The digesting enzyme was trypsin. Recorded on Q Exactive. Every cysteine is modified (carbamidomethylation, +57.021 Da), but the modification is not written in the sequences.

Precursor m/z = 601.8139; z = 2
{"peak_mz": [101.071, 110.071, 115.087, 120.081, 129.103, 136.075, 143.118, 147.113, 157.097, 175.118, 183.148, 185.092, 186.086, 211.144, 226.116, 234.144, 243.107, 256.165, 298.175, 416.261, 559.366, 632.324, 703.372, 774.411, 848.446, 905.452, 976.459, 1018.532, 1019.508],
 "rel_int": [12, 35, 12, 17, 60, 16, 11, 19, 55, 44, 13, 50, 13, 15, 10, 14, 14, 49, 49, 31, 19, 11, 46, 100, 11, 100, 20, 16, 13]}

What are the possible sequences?
SPIMAATDVAAR [high, 99%]

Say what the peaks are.
157.097 [a2]; 175.118 [y1]; 183.148 [int(PI-28)]; 185.092 [b2]; 211.144 [int(PI)]; 298.175 [b3]; 416.261 [y4]; 703.372 [y7]; 774.411 [y8]; 905.452 [y9]; 1018.532 [y10]

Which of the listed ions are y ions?
y1, y4, y7, y8, y9 and y10.

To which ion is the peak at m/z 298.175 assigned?
m/z 298.175 = b3; the first 3 residues (SPI), charge 1+.

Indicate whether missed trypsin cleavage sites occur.
None present.